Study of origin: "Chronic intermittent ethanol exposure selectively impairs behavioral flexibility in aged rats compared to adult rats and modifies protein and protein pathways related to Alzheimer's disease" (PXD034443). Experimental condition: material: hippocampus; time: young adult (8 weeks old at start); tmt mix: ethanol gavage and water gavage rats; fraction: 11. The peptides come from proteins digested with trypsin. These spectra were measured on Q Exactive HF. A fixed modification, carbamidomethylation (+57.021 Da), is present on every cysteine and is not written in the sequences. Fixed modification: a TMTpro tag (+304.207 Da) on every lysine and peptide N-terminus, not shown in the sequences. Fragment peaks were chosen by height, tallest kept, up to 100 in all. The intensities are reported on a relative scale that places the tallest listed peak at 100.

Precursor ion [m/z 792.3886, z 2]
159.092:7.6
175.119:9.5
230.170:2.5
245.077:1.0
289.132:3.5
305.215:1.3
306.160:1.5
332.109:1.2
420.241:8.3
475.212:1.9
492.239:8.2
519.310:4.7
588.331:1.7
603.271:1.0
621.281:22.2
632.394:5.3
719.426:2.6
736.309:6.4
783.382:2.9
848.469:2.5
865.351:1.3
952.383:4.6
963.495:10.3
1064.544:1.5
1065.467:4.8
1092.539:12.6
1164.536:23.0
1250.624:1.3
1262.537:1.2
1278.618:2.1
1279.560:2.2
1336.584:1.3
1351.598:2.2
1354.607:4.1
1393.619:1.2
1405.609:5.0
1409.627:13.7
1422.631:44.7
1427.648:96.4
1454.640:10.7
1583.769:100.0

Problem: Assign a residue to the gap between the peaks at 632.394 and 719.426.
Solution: They sit 87.032 apart, and that matches serine (S) (residue mass 87.032).

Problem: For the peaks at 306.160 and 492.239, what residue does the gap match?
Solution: Gap of 186.079 observed, consistent with residue mass 186.079 for tryptophan (W).

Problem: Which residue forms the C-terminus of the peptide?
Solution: Arginine (R)

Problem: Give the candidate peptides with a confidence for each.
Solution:
#1 DVLSEDEWMR, confident, 99%

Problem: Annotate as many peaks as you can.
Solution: 159.09 is imm W, 175.12 is y1, 289.13 is y2-NH3, 305.22 is cleaved tag, 306.16 is y2, 332.11 is int(SED), 420.24 is b1, 475.21 is y3-NH3, 492.24 is y3, 519.31 is b2, 603.27 is y4-H2O, 621.28 is y4, 632.39 is b3, 719.43 is b4, 736.31 is y5, 783.38 is precursor-H2O^2, 848.47 is b5, 865.35 is y6, 952.38 is y7, 963.50 is b6, 1064.54 is a7, 1065.47 is y8, 1092.54 is b7, 1164.54 is y9, 1250.62 is a8, 1278.62 is b8, 1583.77 is precursor